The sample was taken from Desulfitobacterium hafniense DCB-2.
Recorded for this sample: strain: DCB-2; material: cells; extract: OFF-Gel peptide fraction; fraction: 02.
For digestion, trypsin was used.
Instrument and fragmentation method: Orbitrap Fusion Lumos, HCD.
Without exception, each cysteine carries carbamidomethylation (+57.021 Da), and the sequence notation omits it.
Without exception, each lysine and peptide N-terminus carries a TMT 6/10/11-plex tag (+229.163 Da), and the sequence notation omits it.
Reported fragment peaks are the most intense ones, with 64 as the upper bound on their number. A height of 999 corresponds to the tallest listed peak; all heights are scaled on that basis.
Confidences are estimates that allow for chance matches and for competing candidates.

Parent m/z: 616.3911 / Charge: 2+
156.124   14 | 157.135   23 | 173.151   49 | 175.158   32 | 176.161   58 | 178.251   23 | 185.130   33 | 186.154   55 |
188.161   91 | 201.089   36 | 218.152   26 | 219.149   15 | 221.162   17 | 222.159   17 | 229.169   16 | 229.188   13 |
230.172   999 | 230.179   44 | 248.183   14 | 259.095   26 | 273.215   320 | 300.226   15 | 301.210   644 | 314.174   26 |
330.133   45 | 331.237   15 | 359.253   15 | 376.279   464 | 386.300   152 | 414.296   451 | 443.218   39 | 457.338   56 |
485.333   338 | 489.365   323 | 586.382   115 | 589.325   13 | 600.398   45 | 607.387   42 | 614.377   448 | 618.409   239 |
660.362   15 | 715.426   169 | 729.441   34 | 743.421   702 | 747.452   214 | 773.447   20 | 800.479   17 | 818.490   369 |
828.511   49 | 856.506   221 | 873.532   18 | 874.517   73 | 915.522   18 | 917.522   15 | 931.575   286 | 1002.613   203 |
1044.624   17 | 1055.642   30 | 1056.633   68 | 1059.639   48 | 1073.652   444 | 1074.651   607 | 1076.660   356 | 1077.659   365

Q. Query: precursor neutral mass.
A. 1230.768 Da, from (m/z − 1.00728) × 2.

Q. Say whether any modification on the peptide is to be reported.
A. The answer is no.

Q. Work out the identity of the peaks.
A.
376.279 → y1 +K
489.365 → y2 +I
618.409 → y3 +E
747.452 → y4 +E
818.490 → y5 +A
931.575 → y6 +L
301.210 → b1 +A
414.296 → b2 +L
485.333 → b3 +A
614.377 → b4 +E
743.421 → b5 +E
856.506 → b6 +I
359.253 → y1-17
600.398 → y3-18
729.441 → y4-18
800.479 → y5-18
273.215 → a1
386.300 → a2
457.338 → a3
586.382 → a4
715.426 → a5
828.511 → a6
607.387 → prec-18^2
157.135 → internal LA-28
185.130 → internal LA
201.089 → internal AE
259.095 → internal EE
314.174 → internal LAE
330.133 → internal AEE
443.218 → internal LAEE
230.172 → cleaved tag

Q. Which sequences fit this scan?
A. ALAEEIK (high)